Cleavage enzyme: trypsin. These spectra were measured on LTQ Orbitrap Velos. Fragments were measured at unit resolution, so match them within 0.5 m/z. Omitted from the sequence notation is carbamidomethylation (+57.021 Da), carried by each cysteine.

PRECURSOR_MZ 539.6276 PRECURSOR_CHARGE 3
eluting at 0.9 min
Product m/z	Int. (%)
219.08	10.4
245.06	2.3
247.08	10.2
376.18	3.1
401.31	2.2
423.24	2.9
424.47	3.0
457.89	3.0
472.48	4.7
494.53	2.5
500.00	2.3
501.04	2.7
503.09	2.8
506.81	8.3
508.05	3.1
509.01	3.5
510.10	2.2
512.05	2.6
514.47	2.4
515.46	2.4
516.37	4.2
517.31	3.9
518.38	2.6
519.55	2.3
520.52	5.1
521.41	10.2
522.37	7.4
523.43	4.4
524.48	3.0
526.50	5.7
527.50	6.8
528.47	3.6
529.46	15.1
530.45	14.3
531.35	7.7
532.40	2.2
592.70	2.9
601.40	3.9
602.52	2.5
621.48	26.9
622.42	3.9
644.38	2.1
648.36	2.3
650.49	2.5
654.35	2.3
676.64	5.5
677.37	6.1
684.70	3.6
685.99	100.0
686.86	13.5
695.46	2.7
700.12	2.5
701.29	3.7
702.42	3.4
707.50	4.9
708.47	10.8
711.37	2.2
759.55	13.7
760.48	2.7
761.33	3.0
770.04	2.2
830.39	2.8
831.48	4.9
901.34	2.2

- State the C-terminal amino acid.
  That is arginine (R).

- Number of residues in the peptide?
  Peptide length = 13 residues.

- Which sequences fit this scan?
  NFLAQQTQRRQAR (prob. 95%)

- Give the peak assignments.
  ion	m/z
b11^2	685.99